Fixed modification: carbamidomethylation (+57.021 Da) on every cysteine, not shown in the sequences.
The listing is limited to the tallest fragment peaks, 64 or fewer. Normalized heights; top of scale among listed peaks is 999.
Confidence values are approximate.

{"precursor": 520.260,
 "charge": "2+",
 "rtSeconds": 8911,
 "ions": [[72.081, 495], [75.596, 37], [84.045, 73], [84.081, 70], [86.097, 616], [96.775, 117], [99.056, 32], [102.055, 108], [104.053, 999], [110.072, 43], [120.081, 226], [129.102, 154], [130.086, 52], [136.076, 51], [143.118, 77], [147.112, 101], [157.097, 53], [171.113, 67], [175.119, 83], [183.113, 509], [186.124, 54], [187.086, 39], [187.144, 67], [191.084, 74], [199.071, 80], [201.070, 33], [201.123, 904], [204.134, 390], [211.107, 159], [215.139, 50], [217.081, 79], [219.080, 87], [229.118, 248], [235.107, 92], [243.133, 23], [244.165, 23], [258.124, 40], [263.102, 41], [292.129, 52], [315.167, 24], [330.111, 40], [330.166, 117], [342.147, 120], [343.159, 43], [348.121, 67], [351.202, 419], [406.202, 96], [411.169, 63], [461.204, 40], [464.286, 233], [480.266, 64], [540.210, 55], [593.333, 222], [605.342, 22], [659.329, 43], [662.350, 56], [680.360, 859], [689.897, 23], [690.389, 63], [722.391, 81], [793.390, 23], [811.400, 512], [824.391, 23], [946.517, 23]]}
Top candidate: EVMSELFGK
Certainty: 0.99
Other contenders: none in contention
PTMs: none
Molecular formula: C46H74N10O15S
Monoisotopic mass: 1038.5056 Da
Measured neutral mass: 1038.505 Da
Stretches of unproven order: E1-V2
Annotation:
ion	m/z
imm V	72.081
imm E-H2O	84.045
imm K-NH3	84.081
imm L/I	86.097
a1	102.055
imm M	104.053
imm F	120.081
y1-H2O	129.102
y1-NH3	130.086
y1	147.112
y2-H2O	186.124
MS-CO internal	191.084
SE-H2O internal	199.071
MS-H2O internal	201.070
a2	201.123
y2	204.134
b2-H2O	211.107
EL-CO internal	215.139
SE internal	217.081
MS internal	219.080
b2	229.118
EL internal	243.133
MSE-H2O internal	330.111
SEL internal	330.166
b3-H2O	342.147
MSE internal	348.121
y3	351.202
y7++	406.202
MSEL internal	461.204
y4	464.286
y5	593.333
y6-H2O	662.350
y6	680.360
y7-H2O	793.390
y7	811.400

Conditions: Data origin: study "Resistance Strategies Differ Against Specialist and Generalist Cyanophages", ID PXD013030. Conditions of this sample: organism: Synechococcus; treatment: cyanophage infection. The digest was prepared with trypsin. The fragmentation method was HCD, and the measurements were made on Q Exactive.